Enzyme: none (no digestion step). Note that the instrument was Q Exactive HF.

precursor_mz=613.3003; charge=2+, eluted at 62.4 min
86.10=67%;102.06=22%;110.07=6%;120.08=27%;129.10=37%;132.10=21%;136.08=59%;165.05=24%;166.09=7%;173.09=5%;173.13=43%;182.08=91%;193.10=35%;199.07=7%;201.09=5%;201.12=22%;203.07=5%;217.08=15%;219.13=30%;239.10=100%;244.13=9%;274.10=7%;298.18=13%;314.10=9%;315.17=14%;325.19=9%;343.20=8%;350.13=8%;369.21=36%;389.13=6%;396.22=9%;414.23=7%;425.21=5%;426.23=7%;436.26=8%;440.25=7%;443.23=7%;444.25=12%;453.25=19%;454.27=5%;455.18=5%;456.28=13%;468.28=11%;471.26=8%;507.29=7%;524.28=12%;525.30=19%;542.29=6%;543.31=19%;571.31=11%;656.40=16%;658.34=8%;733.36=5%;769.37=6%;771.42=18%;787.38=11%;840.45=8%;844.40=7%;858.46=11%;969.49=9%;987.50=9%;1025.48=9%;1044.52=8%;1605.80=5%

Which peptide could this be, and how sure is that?
- SIKDVLDSEGY - secure

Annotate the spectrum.
86.10 = immonium L/I, 102.06 = immonium E, 136.08 = immonium Y, 173.13 = a2, 182.08 = y1, 199.07 = SE-H2O internal, 201.12 = b2, 203.07 = DS internal, 217.08 = SE internal, 239.10 = y2, 244.13 = KD internal, 274.10 = SEG internal, 343.20 = KDV internal, 350.13 = y3-H2O, 389.13 = DSEG internal, 426.23 = b4-H2O, 444.25 = b4, 455.18 = y4, 456.28 = IKDV internal, 525.30 = b5-H2O, 543.31 = b5, 656.40 = b6, 771.42 = b7, 840.45 = b8-H2O, 858.46 = b8, 969.49 = b9-H2O, 987.50 = b9, 1025.48 = y9, 1044.52 = b10

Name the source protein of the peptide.
Ubiquitin carboxyl-terminal hydrolase 27 (USP27X, A6NNY8, Homo sapiens), residues 404 to 414 (other genes whose proteins hold it: 1).

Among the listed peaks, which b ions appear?
b2, b4, b5, b6, b7, b8, b9 and b10.